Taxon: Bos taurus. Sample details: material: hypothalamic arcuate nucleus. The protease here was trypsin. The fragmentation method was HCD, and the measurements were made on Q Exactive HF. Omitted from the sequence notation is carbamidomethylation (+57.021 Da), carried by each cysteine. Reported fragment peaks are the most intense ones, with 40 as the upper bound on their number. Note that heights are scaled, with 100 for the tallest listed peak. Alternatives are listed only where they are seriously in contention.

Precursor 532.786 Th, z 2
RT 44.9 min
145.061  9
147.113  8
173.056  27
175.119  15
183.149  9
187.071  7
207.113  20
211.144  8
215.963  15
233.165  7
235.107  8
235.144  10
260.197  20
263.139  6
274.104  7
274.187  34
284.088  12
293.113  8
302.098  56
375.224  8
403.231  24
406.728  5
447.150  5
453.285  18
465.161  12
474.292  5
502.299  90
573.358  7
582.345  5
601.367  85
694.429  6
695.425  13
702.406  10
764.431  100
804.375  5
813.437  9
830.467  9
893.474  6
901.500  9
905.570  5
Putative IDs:
1) YAQEVVDLK | confident
Formula: C48H77N11O16
Calculated mass: 1063.5550 Da
Share of listed intensity explained: 16%
Bond coverage: 8 of 8
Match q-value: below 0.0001
Source protein: CAP-Gly domain containing linker protein 2 (CLIP2, A0AAA9RZZ2)
Protein's organism: Bos taurus
Observed mass: 1063.557 Da
Order not fixed by the main ion series: none
Assignments: 147.11 is y1+; 207.11 is a2+; 235.11 is b2+; 260.20 is y2+; 375.22 is y3+; 406.73 is y7-H2O++; 474.29 is y4+; 573.36 is y5+; 702.41 is y6+; 813.44 is y7-NH3+; 830.47 is y7+; 901.50 is y8+
Probably mixed in: DGEYVVEVR/2 at m/z 533.26, with 173.06 is b2+; 175.12 is y1+; 274.19 is y2+; 302.10 is b3+; 403.23 is y3+; 465.16 is b4+; 502.30 is y4+; 601.37 is y5+; 764.43 is y6+; 893.47 is y7+